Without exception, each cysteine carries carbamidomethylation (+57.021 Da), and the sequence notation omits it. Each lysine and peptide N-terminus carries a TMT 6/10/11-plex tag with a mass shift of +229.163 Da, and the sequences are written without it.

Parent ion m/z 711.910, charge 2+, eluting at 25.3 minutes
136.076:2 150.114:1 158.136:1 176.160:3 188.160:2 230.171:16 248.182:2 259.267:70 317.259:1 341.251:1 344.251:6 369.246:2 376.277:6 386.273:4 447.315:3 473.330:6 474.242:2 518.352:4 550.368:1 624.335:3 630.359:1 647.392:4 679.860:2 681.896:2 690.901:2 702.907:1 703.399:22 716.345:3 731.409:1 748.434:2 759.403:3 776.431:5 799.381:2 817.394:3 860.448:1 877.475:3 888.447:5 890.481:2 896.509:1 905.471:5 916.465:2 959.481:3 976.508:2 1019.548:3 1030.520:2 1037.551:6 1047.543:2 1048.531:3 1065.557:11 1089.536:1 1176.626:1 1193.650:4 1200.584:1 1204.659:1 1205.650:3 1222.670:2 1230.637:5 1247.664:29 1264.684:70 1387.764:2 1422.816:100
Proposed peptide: RFNEEAAK
Confidence: secure, 98%
Modified residues: only the fixed ones; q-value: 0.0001; Protein match: Thiol peroxidase (tpx, P80864); Residues: 66-73; Neutral mass: 1421.805 Da
Annotation:
230.171 → intact tag
376.277 → y1
386.273 → b1
447.315 → y2
518.352 → y3
630.359 → b3-17
702.907 → precursor-18^2+
703.399 → precursor-17^2+
748.434 → a4
759.403 → b4-17
776.431 → b4
877.475 → a5
888.447 → b5-17
890.481 → y6
905.471 → b5
959.481 → b6-17
976.508 → b6
1019.548 → y7-18
1030.520 → b7-17
1037.551 → y7
1047.543 → b7
1422.816 → precursor

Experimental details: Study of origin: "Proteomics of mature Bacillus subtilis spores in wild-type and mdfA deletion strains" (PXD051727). The analysed material came from Bacillus subtilis PY79. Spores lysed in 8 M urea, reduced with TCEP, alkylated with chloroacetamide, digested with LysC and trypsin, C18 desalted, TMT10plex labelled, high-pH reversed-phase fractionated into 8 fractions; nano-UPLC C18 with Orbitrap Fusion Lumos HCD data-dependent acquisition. Conditions of this sample: strain: PY79; material: mature spores; extract: high pH reversed-phase peptide fraction; fraction: 4. For digestion, trypsin was used.